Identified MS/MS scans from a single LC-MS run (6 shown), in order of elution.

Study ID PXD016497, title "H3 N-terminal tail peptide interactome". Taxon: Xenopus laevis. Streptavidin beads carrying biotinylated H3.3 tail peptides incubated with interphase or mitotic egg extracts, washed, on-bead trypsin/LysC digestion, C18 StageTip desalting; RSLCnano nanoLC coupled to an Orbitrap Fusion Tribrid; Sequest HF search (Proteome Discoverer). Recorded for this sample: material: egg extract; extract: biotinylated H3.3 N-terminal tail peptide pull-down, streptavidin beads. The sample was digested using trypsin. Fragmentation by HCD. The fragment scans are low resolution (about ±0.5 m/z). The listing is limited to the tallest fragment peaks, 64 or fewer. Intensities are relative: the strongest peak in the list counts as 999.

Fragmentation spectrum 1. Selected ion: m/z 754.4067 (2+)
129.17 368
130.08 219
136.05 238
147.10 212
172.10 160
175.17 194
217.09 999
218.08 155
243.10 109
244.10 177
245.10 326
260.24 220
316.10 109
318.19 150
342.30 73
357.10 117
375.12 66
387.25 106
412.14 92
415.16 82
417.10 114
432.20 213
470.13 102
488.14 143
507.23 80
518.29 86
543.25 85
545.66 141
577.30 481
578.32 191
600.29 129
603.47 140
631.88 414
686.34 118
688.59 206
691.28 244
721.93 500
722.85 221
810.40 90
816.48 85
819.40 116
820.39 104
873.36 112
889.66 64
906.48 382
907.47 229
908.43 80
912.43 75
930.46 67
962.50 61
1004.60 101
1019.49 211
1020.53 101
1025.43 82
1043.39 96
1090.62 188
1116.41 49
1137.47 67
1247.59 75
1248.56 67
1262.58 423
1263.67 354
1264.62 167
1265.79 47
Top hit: MIGDALSKNPGYLK selected as M+1 [near certain, 99%]
Theoretical neutral mass: 1505.7912 Da
Peak labels: 129.17 is y1-H2O | 136.05 is imm Y | 147.10 is y1 | 217.09 is a2 | 243.10 is y2-NH3 | 245.10 is b2 | 260.24 is y2 | 417.10 is b4 | 470.13 is b5-H2O | 488.14 is b5 | 577.30 is y5 | 578.32 is y5 M+1 | 603.47 is y11++ | 631.88 is y12++ | 688.59 is y13++ | 691.28 is y6 | 816.48 is b8 | 819.40 is y7 | 906.48 is y8 | 907.47 is y8 M+1 | 912.43 is b9-H2O | 930.46 is b9 | 1019.49 is y9 | 1020.53 is y9 M+1 | 1090.62 is y10 | 1247.59 is b12 | 1248.56 is b12 M+1 | 1262.58 is y12 | 1263.67 is y12 M+1

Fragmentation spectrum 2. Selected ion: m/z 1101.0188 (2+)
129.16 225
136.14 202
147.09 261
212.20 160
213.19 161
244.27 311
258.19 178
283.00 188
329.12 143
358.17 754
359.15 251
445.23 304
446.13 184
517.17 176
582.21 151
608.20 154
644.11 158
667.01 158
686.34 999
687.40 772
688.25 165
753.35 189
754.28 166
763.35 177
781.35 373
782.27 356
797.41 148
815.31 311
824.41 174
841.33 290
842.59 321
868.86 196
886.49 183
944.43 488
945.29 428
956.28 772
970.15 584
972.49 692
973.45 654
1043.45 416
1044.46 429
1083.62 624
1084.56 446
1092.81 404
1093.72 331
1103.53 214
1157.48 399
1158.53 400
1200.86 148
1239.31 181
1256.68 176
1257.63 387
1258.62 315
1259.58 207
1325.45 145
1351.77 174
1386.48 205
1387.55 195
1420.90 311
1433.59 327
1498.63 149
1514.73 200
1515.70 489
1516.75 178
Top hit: VWNDEHYVTLQEPGSSPNK selected as M+1 [very likely, 95%]
Theoretical neutral mass: 2199.0233 Da; Protein match: Transferrin receptor protein 1 (tfrc.L, A0A1L8G9X7); Location: 188-206
Peak labels: 129.16 is y1-H2O | 136.14 is imm Y | 147.09 is y1 | 258.19 is a2 | 358.17 is y3 | 359.15 is y3 M+1 | 445.23 is y4 | 686.34 is y7 | 753.35 is a6 | 763.35 is b6-H2O | 781.35 is b6 | 797.41 is y8-H2O | 815.31 is y8 | 944.43 is b7 | 1043.45 is b8 | 1157.48 is y11 | 1256.68 is y12 | 1257.63 is b10 | 1258.62 is b10 M+1 | 1514.73 is b12

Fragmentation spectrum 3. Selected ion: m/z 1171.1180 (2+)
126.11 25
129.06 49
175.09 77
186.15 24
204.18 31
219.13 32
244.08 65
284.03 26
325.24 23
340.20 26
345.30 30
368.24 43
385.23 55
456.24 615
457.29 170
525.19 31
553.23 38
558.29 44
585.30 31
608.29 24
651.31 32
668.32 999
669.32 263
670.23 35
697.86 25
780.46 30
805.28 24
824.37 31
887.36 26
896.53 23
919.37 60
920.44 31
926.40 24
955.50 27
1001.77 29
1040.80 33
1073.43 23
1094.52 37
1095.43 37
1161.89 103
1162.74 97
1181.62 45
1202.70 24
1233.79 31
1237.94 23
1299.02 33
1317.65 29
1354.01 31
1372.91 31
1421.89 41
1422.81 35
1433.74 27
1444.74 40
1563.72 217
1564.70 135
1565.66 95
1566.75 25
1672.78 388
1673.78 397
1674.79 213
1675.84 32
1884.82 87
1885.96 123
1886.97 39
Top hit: SMLSLGSSRPLVSELDPDAPIR selected as M+1 [very likely, 90%]
Theoretical neutral mass: 2339.2155 Da
Peak labels: 175.09 is y1 | 219.13 is b2 | 368.24 is y3-NH3 | 385.23 is y3 | 456.24 is y4 | 457.29 is y4 M+1 | 553.23 is y5-H2O | 651.31 is y6-NH3 | 668.32 is y6 | 669.32 is y6 M+1 | 780.46 is y14-H2O++ | 896.53 is y8 | 919.37 is b9 | 920.44 is b9 M+1 | 1094.52 is y10-H2O | 1095.43 is y10-NH3 | 1161.89 is prec-H2O++ | 1444.74 is b14 | 1672.78 is b16 | 1673.78 is b16 M+1 | 1884.82 is b18 | 1885.96 is b18 M+1

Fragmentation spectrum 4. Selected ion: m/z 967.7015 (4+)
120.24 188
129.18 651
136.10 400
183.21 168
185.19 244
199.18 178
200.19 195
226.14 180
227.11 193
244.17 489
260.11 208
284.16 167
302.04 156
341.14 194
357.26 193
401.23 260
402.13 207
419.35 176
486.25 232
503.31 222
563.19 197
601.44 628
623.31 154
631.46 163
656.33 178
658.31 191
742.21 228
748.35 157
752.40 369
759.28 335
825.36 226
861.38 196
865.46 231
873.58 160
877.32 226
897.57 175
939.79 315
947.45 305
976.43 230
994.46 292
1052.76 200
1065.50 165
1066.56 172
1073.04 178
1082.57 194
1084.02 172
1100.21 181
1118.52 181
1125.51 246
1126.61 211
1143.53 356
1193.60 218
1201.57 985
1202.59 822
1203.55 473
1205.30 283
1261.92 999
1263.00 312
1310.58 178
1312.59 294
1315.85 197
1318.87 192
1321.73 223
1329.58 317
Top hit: ATEVEQTPAESMAPPEDALELEAQQPQDLDDVQSGK selected as M+1 [very likely, 90%]
Theoretical neutral mass: 3865.7688 Da
Peak labels: 129.18 is y1-H2O | 284.16 is b3-H2O | 302.04 is b3 | 401.23 is b4 | 419.35 is y4 | 601.44 is y11++ | 658.31 is b6 | 748.35 is y7 | 759.28 is b7 | 861.38 is y8 | 976.43 is y9 | 1100.21 is y20++ | 1125.51 is b11-H2O | 1126.61 is b11-H2O M+1 | 1143.53 is b11 | 1201.57 is y11 | 1202.59 is y11 M+1 | 1261.92 is y23++ | 1312.59 is y12-NH3 | 1329.58 is y12

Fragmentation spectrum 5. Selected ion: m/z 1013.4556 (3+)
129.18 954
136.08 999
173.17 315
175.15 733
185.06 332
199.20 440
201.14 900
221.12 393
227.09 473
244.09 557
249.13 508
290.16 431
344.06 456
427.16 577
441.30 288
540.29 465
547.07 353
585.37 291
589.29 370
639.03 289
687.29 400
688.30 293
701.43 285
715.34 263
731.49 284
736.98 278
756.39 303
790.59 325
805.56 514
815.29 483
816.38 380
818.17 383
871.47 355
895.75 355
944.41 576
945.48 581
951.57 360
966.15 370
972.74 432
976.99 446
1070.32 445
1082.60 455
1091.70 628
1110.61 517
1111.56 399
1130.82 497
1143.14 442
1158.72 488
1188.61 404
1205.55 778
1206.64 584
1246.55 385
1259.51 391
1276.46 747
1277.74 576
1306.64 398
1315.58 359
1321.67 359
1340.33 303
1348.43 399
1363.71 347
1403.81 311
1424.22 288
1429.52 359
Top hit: FTLDCTHPVEDGIM(ox)DAANFEQFLHDR selected as M+1 [near certain, 99%]
Theoretical neutral mass: 3036.3382 Da
Peak labels: 175.15 is y1 | 221.12 is a2 | 249.13 is b2 | 290.16 is y2 | 427.16 is y3 | 540.29 is y4 | 639.03 is y10++ | 687.29 is y5 | 805.56 is y13++ | 815.29 is y6 | 944.41 is y7 | 1110.61 is y19++ | 1205.55 is y9 | 1206.64 is y9 M+1 | 1276.46 is y10 | 1315.58 is b12

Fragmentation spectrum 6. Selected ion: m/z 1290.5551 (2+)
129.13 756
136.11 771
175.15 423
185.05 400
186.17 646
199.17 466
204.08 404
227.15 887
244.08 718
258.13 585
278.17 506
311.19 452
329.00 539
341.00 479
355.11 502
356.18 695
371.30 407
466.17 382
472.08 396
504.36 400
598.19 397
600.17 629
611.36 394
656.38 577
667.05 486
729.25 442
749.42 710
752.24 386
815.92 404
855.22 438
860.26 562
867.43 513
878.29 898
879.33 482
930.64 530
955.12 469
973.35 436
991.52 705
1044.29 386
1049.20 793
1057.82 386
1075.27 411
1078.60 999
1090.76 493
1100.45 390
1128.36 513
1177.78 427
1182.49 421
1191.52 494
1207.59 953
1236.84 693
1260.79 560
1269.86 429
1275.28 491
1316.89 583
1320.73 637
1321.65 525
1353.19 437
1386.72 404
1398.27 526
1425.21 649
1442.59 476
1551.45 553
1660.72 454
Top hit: AAEGAPEEDEEMIESIENLEDMK selected as M+1 [near certain, 99%]
Theoretical neutral mass: 2578.0938 Da
Peak labels: 129.13 is y1-H2O | 244.08 is a3 | 278.17 is y2 | 311.19 is b4-H2O | 329.00 is b4 | 749.42 is y6 | 878.29 is y7 | 879.33 is y7 M+1 | 991.52 is y8 | 1078.60 is y9 | 1090.76 is y18++ | 1128.36 is b11 | 1207.59 is y10 | 1320.73 is y11 | 1321.65 is y11 M+1